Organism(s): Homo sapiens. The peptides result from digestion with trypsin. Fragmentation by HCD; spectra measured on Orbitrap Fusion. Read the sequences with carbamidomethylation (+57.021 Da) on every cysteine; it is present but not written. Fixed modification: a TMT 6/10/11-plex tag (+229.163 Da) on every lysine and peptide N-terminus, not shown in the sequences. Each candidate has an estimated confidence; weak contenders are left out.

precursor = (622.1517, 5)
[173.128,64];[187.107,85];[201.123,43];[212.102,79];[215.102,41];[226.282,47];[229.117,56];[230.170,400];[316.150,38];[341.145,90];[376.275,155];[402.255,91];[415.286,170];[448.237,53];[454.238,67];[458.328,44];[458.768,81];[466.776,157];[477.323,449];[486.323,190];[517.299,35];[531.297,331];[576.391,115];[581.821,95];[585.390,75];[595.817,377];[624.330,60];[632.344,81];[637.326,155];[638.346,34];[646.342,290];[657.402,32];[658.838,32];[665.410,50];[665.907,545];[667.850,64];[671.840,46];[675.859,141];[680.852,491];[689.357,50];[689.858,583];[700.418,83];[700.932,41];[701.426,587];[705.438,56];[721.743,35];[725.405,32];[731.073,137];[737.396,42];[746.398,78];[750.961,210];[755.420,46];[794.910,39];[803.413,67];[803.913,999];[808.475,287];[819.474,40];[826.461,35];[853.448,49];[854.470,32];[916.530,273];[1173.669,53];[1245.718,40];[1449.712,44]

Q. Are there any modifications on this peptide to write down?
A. No, none.

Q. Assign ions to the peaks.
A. 173.128 is int(SI-CO), 187.107 is int(DV-CO), 201.123 is int(SI), 212.102 is int(PN), 215.102 is int(DV), 229.117 is int(ID), 230.170 is cleaved tag, 316.150 is int(SID), 341.145 is int(PNE), 376.275 is y1, 402.255 is b3^2, 415.286 is int(GK), 458.768 is y6^2, 466.776 is b4^2, 477.323 is y2, 486.323 is int(AGK), 531.297 is b5^2, 576.391 is y3, 585.390 is int(VAGK), 595.817 is b6^2, 646.342 is b7^2, 665.907 is y8^2, 680.852 is b8-H2O^2, 689.858 is b8^2, 701.426 is y9^2, 705.438 is y4, 731.073 is b14^3, 737.396 is b9-H2O^2, 746.398 is b9^2, 750.961 is y10^2, 794.910 is b10-H2O^2, 803.913 is b10^2, 808.475 is y11^2, 819.474 is y5, 853.448 is b11^2, 916.530 is y6

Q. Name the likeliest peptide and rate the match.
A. ESKEEETSIDVAGKPNEVTK, firm, 99%

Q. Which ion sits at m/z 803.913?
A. What appears at m/z 803.913 is b10^2, namely the first 10 residues (ESKEEETSID), charge 2+.

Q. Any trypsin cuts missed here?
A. Missed after K3; count 1.

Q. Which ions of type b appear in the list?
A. b3, b4, b5, b6, b7, b8, b9, b10, b11 and b14.